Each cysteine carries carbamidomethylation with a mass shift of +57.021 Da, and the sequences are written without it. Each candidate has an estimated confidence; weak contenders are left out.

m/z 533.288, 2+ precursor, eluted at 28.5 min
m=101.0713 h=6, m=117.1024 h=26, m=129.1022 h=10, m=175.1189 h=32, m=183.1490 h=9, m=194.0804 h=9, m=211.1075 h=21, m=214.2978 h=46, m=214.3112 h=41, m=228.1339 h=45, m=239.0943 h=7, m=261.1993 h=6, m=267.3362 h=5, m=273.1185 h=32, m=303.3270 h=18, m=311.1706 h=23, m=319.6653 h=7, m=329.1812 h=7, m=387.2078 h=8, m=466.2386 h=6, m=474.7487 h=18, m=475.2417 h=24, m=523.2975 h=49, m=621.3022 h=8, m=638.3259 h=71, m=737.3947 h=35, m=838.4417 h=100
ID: VQTVN(deam)GYKR
Certainty: 99%
Molecular formula: C46H76N14O15
Calculated monoisotopic mass: 1064.5615 Da
Share of listed intensity explained: 67%
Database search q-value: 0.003
From protein: High affinity branched-chain amino acid ABC transporter, periplasmic amino acid-binding protein (NAMH_0078, B9L7B1)
Residues: 74-82
Order taken from the database: V1-Q2, G6-K8
Fragment assignments:
y1	175.1189
y4	523.2975
y5	638.3259
y5^2	319.6653
y6	737.3947
y7	838.4417
b2	228.1339
b3	329.1812
y5-NH3	621.3022
y8-H2O^2	474.7487
y8-NH3^2	475.2417
b2-NH3	211.1075
b3-H2O	311.1706
immonium Q	101.0713

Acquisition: The biological material was derived from Nautilia sp. PV-1. The study examines how hydrostatic pressure affects protein expression in a piezophilic, thermophilic, chemolithoautotrophic deep-sea vent bacterium. Cells were grown in a high-pressure continuous culture at high pressure (20 MPa) and low pressure, and in low-pressure batch culture, and compared by label-free spectral-counting proteomics with two biological and two technical replicates. Conditions of this sample: strain: PV-1; material: cells; genome: NZ_CP026530. Protein cleavage by trypsin. Spectrometer: Q Exactive HF.